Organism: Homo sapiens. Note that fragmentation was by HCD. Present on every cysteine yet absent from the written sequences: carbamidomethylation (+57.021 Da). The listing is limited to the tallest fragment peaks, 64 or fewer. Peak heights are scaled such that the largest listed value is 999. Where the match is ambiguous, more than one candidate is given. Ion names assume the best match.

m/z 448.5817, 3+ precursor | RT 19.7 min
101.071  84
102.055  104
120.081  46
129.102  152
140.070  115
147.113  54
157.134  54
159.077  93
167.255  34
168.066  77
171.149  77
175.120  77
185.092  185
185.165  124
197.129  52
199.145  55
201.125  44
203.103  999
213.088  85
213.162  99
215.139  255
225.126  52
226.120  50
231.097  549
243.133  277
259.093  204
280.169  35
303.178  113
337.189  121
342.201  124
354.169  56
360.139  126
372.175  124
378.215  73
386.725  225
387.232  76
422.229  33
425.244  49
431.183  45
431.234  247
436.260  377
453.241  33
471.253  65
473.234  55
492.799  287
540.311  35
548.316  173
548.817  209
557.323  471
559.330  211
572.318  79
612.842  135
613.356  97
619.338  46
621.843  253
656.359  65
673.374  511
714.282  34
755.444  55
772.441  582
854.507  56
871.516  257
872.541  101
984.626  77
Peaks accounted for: 101.071 imm. Q | 102.055 imm. E | 171.149 internal VV-CO | 175.120 y1 | 185.165 internal LV-CO | 199.145 internal VV | 203.103 a2 | 213.088 b2-H2O | 213.162 internal LV | 215.139 internal EL-CO | 231.097 b2 | 243.133 internal EL | 259.093 internal EE | 280.169 y4++ | 303.178 y2 | 337.189 y5++ | 342.201 internal ELV | 354.169 internal EEL-H2O | 360.139 b3 | 372.175 internal EEL | 378.215 y6-NH3++ | 386.725 y6++ | 431.234 y3 | 436.260 y7++ | 492.799 y8++ | 548.316 y9-H2O++ | 548.817 y9-H2O++ iso1 | 557.323 y9++ | 559.330 y4 | 612.842 y10-H2O++ | 621.843 y10++ | 673.374 y5 | 772.441 y6 | 871.516 y7
First choice: TEELVVNKQQR, 99%
PTMs: none | Theoretical neutral mass: 1342.7205 Da | Mass error: +2.1 ppm | Intensity explained: 79% | Bond coverage: 10 of 10 | Source protein: Semenogelin-2 (SEMG2, Q02383) | Protein positions: 198-208 | Taxon: Homo sapiens